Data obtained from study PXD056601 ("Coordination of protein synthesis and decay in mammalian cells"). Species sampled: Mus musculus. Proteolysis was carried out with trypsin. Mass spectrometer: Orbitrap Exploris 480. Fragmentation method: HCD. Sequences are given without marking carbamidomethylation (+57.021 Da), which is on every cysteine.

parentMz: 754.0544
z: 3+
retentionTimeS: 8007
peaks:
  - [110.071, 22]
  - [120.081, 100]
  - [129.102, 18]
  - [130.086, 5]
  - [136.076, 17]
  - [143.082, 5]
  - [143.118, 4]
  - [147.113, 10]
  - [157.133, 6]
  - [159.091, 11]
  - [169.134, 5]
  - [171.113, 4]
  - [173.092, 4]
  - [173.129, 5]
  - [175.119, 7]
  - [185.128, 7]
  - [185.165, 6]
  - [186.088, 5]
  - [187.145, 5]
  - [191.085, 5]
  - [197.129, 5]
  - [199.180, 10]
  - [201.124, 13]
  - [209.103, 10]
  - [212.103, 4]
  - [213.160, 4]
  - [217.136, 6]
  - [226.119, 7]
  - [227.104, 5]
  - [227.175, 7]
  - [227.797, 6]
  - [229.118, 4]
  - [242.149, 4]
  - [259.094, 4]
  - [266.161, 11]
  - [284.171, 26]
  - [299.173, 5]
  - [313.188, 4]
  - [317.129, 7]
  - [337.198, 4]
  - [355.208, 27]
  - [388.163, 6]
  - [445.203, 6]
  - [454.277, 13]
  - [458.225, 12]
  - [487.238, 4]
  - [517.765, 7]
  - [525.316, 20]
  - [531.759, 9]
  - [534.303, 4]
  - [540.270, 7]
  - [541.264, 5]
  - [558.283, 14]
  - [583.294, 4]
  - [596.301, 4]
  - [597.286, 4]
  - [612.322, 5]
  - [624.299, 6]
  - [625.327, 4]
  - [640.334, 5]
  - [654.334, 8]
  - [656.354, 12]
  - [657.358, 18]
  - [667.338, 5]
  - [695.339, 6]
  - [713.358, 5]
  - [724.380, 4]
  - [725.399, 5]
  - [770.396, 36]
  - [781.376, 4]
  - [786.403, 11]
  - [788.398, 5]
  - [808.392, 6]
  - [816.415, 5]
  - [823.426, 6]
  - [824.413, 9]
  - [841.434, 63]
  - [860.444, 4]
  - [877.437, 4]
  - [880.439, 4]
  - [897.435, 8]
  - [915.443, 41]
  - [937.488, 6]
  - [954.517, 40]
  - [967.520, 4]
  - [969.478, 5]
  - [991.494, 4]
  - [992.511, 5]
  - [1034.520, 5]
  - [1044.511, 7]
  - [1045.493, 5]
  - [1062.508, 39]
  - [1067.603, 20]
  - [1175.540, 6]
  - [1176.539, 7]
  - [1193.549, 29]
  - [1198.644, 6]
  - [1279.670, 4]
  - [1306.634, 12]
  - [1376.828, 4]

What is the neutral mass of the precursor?
Computed: 2259.141 Da. Method: (m/z − 1.00728) × 3.

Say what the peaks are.
y1+: 147.113
y2+: 284.171
y3+: 355.208
y4+: 454.277
y5+: 525.316
y6+: 656.354
y7+: 770.396
y8+: 841.434
y9+: 954.517
y10+: 1067.603
y10++: 534.303
y11+: 1198.644
b4+: 445.203
b5+: 558.283
b6+: 657.358
b7+: 786.403
b8+: 915.443
b8++: 458.225
b9+: 1062.508
b9++: 531.759
b10+: 1193.549
b11+: 1306.634
y1-H2O+: 129.102
y1-NH3+: 130.086
y2-H2O+: 266.161
y3-H2O+: 337.198
y8-NH3+: 824.413
y9-NH3+: 937.488
b5-H2O+: 540.270
b5-NH3+: 541.264
b6-NH3+: 640.334
b8-H2O+: 897.435
b9-NH3+: 1045.493
b10-H2O+: 1175.540
a9+: 1034.520
AV-CO internal: 143.118
LA-CO internal: 157.133
AV internal: 171.113
LA internal: 185.128
LV-CO internal: 185.165
AN internal: 186.088
LL-CO internal: 199.180
VE-CO internal: 201.124
AH internal: 209.103
LV internal: 213.160
LL internal: 227.175
VE internal: 229.118
AVA internal: 242.149
EE internal: 259.094
LAN internal: 299.173
ANM internal: 317.129
ANMA internal: 388.163
Imm-H: 110.071
Imm-F: 120.081
b10-H2O+ iso1: 1176.539

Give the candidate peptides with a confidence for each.
DSNKLVEEFMLLANMAVAHK (firm, 99%)

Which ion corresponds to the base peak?
m/z 120.081 is due to Imm-F, that is, the immonium ion of phenylalanine.

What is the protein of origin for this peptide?
DIS3-like exonuclease 2 (Dis3l2, Q8CI75), residues 575 to 594.

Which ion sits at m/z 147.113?
Identity of m/z 147.113: y1+ - the last residue (K), charge 1+.

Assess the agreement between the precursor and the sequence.
By calculation the m/z is 754.0537, which means an error of +1.0 ppm.